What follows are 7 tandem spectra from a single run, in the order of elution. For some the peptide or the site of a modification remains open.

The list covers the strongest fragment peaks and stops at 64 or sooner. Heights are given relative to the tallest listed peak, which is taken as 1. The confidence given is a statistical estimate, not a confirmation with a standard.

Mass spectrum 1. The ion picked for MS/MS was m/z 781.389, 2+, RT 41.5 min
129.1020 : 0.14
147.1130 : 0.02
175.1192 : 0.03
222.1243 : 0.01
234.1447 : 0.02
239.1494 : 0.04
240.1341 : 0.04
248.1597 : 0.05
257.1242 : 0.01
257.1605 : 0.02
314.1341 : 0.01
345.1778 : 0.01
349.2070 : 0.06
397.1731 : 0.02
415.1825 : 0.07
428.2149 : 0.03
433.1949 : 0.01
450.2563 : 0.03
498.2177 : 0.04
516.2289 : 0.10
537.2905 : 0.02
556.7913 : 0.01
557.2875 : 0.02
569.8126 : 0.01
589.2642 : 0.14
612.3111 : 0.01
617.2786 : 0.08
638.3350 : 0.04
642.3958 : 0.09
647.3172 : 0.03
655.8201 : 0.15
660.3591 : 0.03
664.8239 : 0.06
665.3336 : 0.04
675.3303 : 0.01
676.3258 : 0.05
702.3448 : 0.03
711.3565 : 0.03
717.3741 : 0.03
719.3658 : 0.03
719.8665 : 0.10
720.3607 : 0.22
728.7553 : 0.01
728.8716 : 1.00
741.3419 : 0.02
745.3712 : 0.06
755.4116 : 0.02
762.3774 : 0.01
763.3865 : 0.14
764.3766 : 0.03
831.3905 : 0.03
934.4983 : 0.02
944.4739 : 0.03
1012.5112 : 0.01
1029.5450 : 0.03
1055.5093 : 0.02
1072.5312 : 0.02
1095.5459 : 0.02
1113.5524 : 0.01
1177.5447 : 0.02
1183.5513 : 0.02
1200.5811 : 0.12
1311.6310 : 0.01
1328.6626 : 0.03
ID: KQGAQLEQEM[Carbamidomethyl]QSK (0.70)
Marked peaks: 129.1020: y1-H2O; 147.1130: y1; 234.1447: y2; 239.1494: b2-H2O; 240.1341: b2-NH3; 257.1605: b2; 345.1778: y3-NH3; 655.8201: b11-H2O²⁺; 664.8239: b11²⁺; 755.4116: b7; 1012.5112: b9; 1177.5447: y9; 1183.5513: b10-NH3; 1200.5811: b10

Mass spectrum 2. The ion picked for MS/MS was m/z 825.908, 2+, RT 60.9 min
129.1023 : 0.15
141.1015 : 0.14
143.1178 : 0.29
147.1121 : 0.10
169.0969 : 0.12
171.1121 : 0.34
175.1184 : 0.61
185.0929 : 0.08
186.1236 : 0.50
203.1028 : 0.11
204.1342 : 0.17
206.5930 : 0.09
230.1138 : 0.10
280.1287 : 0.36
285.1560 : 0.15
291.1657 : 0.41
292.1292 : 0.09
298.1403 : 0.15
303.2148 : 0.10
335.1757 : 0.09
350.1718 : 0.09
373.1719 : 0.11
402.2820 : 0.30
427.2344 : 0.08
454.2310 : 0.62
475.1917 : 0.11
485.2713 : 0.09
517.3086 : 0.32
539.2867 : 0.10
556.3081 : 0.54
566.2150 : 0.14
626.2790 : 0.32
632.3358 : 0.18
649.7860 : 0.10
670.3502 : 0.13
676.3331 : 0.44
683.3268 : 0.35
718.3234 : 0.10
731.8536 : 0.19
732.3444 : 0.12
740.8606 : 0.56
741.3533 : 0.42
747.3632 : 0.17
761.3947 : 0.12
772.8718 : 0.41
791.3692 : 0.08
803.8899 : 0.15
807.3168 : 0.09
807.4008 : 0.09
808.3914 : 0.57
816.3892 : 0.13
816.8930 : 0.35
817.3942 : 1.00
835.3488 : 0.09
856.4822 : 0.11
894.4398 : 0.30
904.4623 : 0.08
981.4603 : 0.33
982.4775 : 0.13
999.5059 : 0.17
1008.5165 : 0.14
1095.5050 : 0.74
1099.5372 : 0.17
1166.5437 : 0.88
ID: AVEK[Carbamidomethyl]ANSFDDDKVR (0.75)
Marked peaks: 143.1178: a2; 171.1121: b2; 175.1184: y1; 402.2820: y3; 485.2713: b4; 517.3086: y4; 539.2867: b5-NH3; 556.3081: b5; 632.3358: y5; 670.3502: b6; 676.3331: y11²⁺; 731.8536: y12-H2O²⁺; 732.3444: y12-NH3²⁺; 740.8606: y12²⁺; 747.3632: y6; 817.3942: p-NH3²⁺; 981.4603: y8; 1095.5050: y9; 1166.5437: y10

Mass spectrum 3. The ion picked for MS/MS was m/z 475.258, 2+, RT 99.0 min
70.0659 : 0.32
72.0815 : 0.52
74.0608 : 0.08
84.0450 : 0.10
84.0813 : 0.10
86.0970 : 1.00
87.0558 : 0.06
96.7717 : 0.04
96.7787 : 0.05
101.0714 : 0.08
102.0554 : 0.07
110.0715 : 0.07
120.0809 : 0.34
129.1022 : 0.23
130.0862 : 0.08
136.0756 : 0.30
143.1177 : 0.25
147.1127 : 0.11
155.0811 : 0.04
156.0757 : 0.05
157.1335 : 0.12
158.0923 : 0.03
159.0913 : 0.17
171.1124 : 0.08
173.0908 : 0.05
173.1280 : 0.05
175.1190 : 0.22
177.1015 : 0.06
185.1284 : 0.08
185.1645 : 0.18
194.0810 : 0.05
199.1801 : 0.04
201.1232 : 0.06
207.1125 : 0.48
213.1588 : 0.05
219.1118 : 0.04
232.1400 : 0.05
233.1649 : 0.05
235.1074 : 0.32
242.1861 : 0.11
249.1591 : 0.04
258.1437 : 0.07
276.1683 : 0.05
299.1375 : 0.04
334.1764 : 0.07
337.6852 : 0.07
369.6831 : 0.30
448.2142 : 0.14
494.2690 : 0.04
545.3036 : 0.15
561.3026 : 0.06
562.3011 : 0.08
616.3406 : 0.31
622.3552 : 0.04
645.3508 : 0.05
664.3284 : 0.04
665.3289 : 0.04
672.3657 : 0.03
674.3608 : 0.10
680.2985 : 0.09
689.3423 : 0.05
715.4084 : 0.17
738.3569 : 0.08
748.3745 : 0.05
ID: SFVAAAVER (0.95)
Modifications: none
Formula: C42H68N12O13
Monoisotopic mass: 948.5029 Da
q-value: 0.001
Cleavage: one end was not made by the enzyme
Marked peaks: 72.0815: immonium V; 84.0450: immonium E-H2O; 102.0554: immonium E; 120.0809: immonium F; 158.0923: y1-NH3; 175.1190: y1; 207.1125: a2; 235.1074: b2; 334.1764: b3; 545.3036: y5; 616.3406: y6; 715.4084: y7

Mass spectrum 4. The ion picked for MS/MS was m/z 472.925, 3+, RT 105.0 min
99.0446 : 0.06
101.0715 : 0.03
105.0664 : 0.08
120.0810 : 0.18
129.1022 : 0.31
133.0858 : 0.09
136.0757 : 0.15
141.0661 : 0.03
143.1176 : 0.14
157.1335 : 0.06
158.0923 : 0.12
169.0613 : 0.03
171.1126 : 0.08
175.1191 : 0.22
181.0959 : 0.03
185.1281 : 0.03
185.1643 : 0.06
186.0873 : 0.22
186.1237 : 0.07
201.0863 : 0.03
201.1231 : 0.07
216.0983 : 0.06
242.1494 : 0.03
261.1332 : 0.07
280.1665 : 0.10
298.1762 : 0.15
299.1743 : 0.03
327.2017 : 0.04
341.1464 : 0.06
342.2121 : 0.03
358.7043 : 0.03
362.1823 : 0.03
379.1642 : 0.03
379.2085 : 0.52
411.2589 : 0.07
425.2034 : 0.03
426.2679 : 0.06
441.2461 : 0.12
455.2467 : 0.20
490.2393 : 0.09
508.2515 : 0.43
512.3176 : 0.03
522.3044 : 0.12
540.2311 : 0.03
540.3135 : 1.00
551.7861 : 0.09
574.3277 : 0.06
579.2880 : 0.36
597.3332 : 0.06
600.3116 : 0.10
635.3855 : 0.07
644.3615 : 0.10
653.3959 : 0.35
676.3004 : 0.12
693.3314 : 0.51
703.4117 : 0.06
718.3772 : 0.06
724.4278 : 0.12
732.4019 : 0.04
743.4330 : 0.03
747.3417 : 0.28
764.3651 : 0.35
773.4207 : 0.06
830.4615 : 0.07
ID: GGKPTVIANAEGFR (0.99)
Modifications: none
Formula: C62H101N19O19
Monoisotopic mass: 1415.7521 Da
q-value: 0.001
Cleavage: one end was not made by the enzyme
Marked peaks: 120.0810: immonium F; 157.1335: int. IA-CO; 158.0923: y1-NH3; 175.1191: y1; 185.1281: int. IA; 186.0873: int. AN; 186.1237: int. GK; 201.0863: int. AE; 201.1231: int. TV; 280.1665: int. PTV-H2O; 298.1762: int. PTV; 327.2017: b7²⁺; 362.1823: y3-NH3; 379.2085: y3; 411.2589: int. PTVI; 426.2679: int. KPTV; 441.2461: b5; 490.2393: y4-H2O; 508.2515: y4; 512.3176: a6; 522.3044: b6-H2O; 540.3135: b6; 579.2880: y5; 635.3855: b7-H2O; 653.3959: b7; 676.3004: y6-NH3; 693.3314: y6; 724.4278: b8; 747.3417: y7-NH3; 764.3651: y7

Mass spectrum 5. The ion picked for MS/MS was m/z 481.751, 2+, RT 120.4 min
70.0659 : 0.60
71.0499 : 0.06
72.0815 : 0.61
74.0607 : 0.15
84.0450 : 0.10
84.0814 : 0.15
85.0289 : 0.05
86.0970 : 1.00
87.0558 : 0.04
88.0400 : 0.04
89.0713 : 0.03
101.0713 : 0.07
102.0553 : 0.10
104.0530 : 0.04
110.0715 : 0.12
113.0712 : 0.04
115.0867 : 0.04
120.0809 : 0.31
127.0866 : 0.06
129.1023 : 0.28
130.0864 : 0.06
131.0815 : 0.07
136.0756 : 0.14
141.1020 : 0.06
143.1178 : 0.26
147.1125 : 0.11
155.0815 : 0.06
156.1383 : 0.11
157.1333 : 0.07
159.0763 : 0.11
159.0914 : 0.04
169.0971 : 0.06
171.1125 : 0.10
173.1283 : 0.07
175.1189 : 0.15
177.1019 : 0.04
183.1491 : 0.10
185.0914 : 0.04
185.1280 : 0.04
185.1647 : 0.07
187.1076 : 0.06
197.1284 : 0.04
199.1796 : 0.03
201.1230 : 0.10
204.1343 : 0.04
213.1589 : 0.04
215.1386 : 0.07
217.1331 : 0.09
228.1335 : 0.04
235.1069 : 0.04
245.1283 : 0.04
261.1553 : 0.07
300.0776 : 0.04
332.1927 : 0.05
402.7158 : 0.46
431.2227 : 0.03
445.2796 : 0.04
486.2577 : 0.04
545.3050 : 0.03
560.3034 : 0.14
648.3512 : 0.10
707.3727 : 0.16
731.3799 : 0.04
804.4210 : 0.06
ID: TGPFDLAGGK (0.99)
Modifications: none
Formula: C43H67N11O14
Monoisotopic mass: 961.4869 Da
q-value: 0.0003
Cleavage: one end was not made by the enzyme
Marked peaks: 70.0659: immonium P; 74.0607: a1; 84.0814: immonium K-NH3; 86.0970: immonium L/I; 88.0400: immonium D; 120.0809: immonium F; 127.0866: int. GP-CO; 129.1023: y1-H2O; 130.0864: y1-NH3; 131.0815: a2; 147.1125: y1; 155.0815: int. GP; 157.1333: int. LA-CO; 159.0763: b2; 185.1280: int. LA; 187.1076: y2-NH3; 204.1343: y2; 217.1331: int. PF-CO; 228.1335: a3; 245.1283: int. PF; 261.1553: y3; 332.1927: y4; 402.7158: y8²⁺; 431.2227: y9²⁺; 445.2796: y5; 560.3034: y6; 707.3727: y7; 804.4210: y8

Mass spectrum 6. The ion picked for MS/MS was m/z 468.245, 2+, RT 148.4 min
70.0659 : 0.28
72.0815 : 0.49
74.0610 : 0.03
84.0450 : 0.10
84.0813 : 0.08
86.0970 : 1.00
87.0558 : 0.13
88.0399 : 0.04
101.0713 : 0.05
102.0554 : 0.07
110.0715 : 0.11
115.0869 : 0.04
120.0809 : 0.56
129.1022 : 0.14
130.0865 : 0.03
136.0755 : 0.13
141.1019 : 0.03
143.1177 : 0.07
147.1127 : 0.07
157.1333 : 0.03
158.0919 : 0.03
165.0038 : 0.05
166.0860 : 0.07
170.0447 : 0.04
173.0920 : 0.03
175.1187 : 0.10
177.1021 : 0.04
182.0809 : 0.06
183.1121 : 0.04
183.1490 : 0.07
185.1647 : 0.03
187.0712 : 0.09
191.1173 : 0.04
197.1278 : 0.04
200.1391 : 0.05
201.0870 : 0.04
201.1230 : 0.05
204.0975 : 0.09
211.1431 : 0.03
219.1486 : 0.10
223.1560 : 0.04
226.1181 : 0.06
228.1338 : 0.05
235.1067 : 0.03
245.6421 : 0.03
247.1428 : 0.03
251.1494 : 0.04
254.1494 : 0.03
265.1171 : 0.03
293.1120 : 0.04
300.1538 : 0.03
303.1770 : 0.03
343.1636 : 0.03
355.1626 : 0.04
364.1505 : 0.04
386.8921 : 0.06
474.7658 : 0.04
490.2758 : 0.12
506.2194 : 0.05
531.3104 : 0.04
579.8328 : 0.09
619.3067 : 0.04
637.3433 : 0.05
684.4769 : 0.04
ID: YEAAALLNA (0.60)
Marked peaks: 84.0450: immonium E-H2O; 86.0970: immonium L/I; 87.0558: immonium N; 102.0554: immonium E; 136.0755: immonium Y; 187.0712: y2-NH3; 204.0975: y2; 265.1171: a2; 293.1120: b2; 300.1538: y3-NH3; 364.1505: b3; 506.2194: b5; 619.3067: b6

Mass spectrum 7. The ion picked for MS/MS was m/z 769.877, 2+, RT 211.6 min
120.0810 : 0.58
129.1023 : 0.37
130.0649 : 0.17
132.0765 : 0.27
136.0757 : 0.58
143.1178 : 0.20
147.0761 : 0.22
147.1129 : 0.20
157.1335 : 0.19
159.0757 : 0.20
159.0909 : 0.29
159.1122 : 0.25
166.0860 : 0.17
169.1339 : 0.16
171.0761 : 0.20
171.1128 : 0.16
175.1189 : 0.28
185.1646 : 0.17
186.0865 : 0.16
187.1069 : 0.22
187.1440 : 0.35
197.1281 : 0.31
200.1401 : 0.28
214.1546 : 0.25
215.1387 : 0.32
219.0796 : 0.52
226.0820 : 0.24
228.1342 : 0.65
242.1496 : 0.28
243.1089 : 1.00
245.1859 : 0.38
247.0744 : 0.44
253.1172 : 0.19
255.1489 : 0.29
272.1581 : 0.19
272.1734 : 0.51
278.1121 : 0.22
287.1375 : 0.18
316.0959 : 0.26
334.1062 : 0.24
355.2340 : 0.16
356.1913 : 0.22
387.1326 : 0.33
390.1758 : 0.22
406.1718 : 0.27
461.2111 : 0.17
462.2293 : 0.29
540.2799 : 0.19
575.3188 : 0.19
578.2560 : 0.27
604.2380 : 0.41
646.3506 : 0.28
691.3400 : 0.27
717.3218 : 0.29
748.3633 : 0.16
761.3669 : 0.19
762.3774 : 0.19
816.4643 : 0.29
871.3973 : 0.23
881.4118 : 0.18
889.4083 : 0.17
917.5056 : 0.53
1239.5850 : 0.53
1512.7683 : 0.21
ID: DMSAQALTAYNQLL (0.90)
Modifications: none
Formula: C66H107N17O23S
Monoisotopic mass: 1537.7446 Da
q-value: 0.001
Cleavage: one end was not made by the enzyme
Marked peaks: 136.0757: immonium Y; 219.0796: a2; 245.1859: y2; 247.0744: b2; 316.0959: b3-H2O; 334.1062: b3; 355.2340: y3-H2O; 356.1913: int. NQL; 387.1326: b4-H2O; 406.1718: int. YNQ; 604.2380: b6; 717.3218: b7; 761.3669: p-NH3²⁺; 871.3973: b9-H2O; 889.4083: b9; 917.5056: y8-H2O

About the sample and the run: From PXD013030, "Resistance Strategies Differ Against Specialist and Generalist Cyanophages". Conditions of this sample: organism: Synechococcus; treatment: cyanophage infection. Digestion of the proteins employed trypsin. MS/MS on Q Exactive, fragmentation by HCD.